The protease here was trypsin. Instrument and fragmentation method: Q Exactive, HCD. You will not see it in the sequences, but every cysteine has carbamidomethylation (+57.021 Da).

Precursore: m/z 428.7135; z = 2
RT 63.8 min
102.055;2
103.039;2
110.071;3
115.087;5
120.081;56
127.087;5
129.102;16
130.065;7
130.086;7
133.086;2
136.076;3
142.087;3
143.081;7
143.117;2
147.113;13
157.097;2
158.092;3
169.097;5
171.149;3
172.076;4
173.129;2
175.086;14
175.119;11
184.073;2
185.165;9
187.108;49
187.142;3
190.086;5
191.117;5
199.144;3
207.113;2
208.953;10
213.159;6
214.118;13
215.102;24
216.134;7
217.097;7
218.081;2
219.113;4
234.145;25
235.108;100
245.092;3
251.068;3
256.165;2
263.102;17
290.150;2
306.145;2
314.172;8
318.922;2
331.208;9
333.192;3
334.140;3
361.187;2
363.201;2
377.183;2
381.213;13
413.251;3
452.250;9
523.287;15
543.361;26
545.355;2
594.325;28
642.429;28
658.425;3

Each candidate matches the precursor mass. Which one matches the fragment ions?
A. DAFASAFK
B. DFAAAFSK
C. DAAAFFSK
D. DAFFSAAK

The peptide is DFAAAFSK (B). Match counts for b and y ions: 4 for A, 8 for B, 3 for C and 3 for D.

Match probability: 99%
Assignments:
115.087 → int. AA-28
120.081 → immonium F
129.102 → y(1)-18
130.086 → y(1)-17
143.081 → int. AA
147.113 → y(1)
191.117 → int. FA-28
214.118 → int. AAA
216.134 → y(2)-18
219.113 → int. FA
234.145 → y(2)
235.108 → a(2)
245.092 → b(2)-18
263.102 → b(2)
290.150 → int. FAA
306.145 → a(3)
334.140 → b(3)
361.187 → int. FAAA
363.201 → y(3)-18
377.183 → int. AAFS
381.213 → y(3)
452.250 → y(4)
523.287 → y(5)
594.325 → y(6)